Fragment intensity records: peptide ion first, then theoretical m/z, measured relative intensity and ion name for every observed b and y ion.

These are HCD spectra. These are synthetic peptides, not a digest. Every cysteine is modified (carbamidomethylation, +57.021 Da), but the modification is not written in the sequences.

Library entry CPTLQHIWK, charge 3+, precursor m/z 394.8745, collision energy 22
147.113 | 32 = y1
292.171 | 21 = y4^2+
333.192 | 32 = y2
356.200 | 11 = y5^2+
369.174 | 21 = b6^2+
412.742 | 26 = y6^2+
425.716 | 11 = b7^2+
446.276 | 26 = y3
463.266 | 58 = y7^2+
511.793 | 100 = y8^2+
518.755 | 5 = b8^2+
583.335 | 26 = y4
600.281 | 11 = b5
711.394 | 11 = y5

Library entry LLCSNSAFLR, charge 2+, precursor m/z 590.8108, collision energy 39
175.119 | 39 = y1
227.175 | 13 = b2
288.203 | 10 = y2
387.206 | 3 = b3
435.271 | 17 = y3
506.309 | 14 = y4
593.341 | 26 = y5
707.383 | 29 = y6
794.416 | 71 = y7
954.446 | 100 = y8
1067.530 | 10 = y9

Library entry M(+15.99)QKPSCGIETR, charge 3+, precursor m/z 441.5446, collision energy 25
175.119 | 4 = y1
203.108 | 1 = y3^2+
259.650 | 9 = y4^2+
276.101 | 10 = b2
276.167 | 38 = y2
288.161 | 2 = y5^2+
294.644 | 2 = b5^2+
368.176 | 7 = y6^2+
374.659 | 9 = b6^2+
403.170 | 10 = b7^2+
404.196 | 3 = b3
405.209 | 100 = y3
459.712 | 4 = b8^2+
460.219 | 26 = y8^2+
518.293 | 21 = y4
524.266 | 49 = y9^2+
575.315 | 71 = y5
588.281 | 10 = b5
735.345 | 9 = y6
748.312 | 3 = b6
805.333 | 15 = b7
822.377 | 4 = y7
919.430 | 11 = y8

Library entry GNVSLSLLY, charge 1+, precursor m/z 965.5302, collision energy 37
172.072 | 100 = b2
182.081 | 8 = y1
271.140 | 45 = b3
295.165 | 17 = y2
358.172 | 28 = b4
471.256 | 15 = b5
558.288 | 10 = b6
671.372 | 4 = b7

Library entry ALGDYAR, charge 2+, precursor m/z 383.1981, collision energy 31
175.119 | 9 = y1
185.128 | 9 = b2
246.156 | 2 = y2
409.219 | 35 = y3
524.246 | 7 = y4
581.268 | 100 = y5
694.352 | 7 = y6

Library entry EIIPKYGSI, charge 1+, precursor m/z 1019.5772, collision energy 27
219.134 | 1 = y2
243.134 | 4 = b2
439.219 | 3 = y4
567.314 | 2 = y5
581.366 | 2 = b5
664.366 | 100 = y6
744.429 | 13 = b6
777.451 | 9 = y7
801.451 | 4 = b7
888.483 | 3 = b8